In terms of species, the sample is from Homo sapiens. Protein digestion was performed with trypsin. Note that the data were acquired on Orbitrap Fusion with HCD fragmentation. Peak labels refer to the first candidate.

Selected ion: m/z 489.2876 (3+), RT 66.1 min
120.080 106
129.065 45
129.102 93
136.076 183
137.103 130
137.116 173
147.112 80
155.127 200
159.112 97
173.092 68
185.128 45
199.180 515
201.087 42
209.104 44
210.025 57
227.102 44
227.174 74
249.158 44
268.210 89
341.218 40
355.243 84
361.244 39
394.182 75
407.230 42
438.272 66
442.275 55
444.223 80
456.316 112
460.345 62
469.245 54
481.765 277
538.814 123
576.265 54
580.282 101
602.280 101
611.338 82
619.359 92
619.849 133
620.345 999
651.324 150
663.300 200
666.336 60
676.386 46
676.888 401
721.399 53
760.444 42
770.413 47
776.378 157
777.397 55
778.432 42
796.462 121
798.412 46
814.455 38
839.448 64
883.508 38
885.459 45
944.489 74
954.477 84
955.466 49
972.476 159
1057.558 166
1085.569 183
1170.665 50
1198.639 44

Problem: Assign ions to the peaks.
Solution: 155.127: y1, 268.210: y2, 355.243: y3, 442.275: y4, 796.462: y8, 538.814: y10²⁺, 620.345: y11²⁺, 676.888: y12²⁺, 227.174: b2, 1198.639: b11, 137.116: y1-H2O, 611.338: y11-H2O²⁺, 199.180: a2, 444.223: YNR[Label:13C(6)15N(4)] internal, 136.076: immonium Y

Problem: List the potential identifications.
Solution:
#1 LLYNR[Label:13C(6)15N(4)]PGTVSSLK[Label:13C(6)15N(2)] (prob. 99%)

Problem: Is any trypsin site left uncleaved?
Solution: Count: 0.

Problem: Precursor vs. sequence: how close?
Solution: m/z (calc) = 489.2879; error = -0.7 ppm.